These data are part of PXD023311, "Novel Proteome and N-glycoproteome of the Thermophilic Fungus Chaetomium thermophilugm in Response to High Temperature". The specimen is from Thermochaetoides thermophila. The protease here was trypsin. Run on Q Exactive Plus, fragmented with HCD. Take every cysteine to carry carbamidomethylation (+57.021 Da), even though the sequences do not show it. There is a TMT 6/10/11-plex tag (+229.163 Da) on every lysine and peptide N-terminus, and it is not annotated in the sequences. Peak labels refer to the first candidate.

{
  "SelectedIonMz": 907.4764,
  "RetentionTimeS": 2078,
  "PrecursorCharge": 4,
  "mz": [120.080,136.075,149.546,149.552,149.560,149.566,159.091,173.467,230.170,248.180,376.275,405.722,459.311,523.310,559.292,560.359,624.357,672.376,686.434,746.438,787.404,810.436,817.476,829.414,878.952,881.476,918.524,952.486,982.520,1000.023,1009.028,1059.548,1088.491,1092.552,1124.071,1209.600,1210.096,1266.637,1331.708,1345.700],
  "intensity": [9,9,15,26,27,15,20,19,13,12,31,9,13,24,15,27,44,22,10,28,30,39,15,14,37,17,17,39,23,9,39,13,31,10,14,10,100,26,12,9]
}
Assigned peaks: 376.28: y1 +K; 523.31: y2 +M(ox); 624.36: y3 +T; 810.44: y4 +W; 405.72: y4 2+; 881.48: y5 +A; 982.52: y6 +T; 559.29: b3 +EAE; 672.38: b4 +I; 787.40: b5 +N(deam); 1088.49: b8 +GED; 829.41: b11 2+ +PDK; 878.95: b12 2+ +V; 952.49: b13 2+ +F; 1009.03: b14 2+ +L; 1059.55: b15 2+ +T; 1124.07: b16 2+ +E; 1210.10: b18 2+ +GD; 1266.64: b19 2+ +I; 459.31: y2-CH4SO; 560.36: y3-CH4SO; 746.44: y4-CH4SO; 817.48: y5-CH4SO; 918.52: y6-CH4SO; 1000.02: b14-H2O 2+; 120.08: immonium F; 159.09: immonium W; 230.17: cleaved tag
Candidate: EAEIN(deam)GEDPDKVFLTEGDILTAWTM(ox)K 99%
Modifications: deamidation on N5 and oxidation on M25
Calculated monoisotopic mass: 3625.8682 Da
Precursor error: +2.3 ppm
Share of listed intensity explained: 80%
Cleavages seen: 18 of 25
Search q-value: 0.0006
Protein: Uncharacterized protein (CTHT_0003820, G0RZQ7)
Organism: Chaetomium thermophilum
Observed mass: 3625.876 Da